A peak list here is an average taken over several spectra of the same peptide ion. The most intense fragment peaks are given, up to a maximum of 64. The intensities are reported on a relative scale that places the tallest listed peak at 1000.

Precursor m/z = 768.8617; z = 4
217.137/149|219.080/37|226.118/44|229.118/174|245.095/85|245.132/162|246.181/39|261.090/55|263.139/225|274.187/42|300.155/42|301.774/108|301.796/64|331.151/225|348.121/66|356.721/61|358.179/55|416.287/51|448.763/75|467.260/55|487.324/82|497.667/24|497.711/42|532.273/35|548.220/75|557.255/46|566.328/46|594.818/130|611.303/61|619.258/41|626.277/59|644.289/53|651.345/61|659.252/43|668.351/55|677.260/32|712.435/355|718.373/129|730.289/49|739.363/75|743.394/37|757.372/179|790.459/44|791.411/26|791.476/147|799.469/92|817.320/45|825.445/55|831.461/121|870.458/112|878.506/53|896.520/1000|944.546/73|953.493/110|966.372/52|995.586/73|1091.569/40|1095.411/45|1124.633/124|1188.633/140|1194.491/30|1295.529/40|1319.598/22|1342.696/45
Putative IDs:
- VEAEQSLIT(ph)VEGDKAS(ph)MEVPSPQAGIVK (prob. 99%)
Modified residues: phosphorylation on T9 and phosphorylation on S16; Chemical formula: C125H212N32O51P2S; Cleavages seen: 14 of 27; Residues the ladder does not order: V1-E2, E4-Q5, T9-M17, P22-Q23, G25-I26, V27-K28
Fragment ions: y9 at 896.520; y7 at 712.435; b7 at 757.372; b2 at 229.118; y11 at 1124.633; b8 at 870.458; b9-98 at 953.493; y8 at 799.469; y5 at 487.324; y9(2+) at 448.763; b7-18 at 739.363; y10 at 995.586; y7(2+) at 356.721; b6-18 at 626.277; ME internal at 261.090; PQAGI internal at 467.260; b6 at 644.289; y9-18 at 878.506; y4 at 416.287; PQAGIV internal at 566.328; b5 at 557.255; PQ internal at 226.118; b3 at 300.155; y2 at 246.181

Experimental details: The sample material stems from Escherichia coli. The peptide ions were fragmented by HCD.